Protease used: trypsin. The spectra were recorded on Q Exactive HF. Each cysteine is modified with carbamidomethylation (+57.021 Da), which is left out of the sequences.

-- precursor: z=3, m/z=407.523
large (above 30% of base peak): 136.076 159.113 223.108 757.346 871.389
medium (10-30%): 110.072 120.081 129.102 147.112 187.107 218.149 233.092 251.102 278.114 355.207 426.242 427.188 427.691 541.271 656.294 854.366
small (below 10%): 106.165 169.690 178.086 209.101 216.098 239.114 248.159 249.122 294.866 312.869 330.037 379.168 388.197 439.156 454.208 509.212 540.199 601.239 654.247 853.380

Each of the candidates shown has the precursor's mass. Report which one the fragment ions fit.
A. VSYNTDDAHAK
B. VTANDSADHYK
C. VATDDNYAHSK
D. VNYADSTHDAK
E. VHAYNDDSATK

A, namely VSYNTDDAHAK. Ion matches (b and y): 9 for A, 1 for B, 1 for C, 2 for D and 2 for E.

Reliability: 99%
Ions assigned: y1 147.112; y2 218.149; y3 355.207; y4 426.242; y5 541.271; y6 656.294; y7 757.346; y8 871.389; b2 187.107; y1-H2O 129.102; y8-H2O 853.380; y8-NH3 854.366; y8-H2O(2+) 427.188; y9-NH3(2+) 509.212; a2 159.113; int AH 209.101; int NT 216.098; int SY-CO 223.108; int SY-H2O 233.092; int SY 251.102; int YN 278.114; int DDAH 439.156; immonium H 110.072; immonium Y 136.076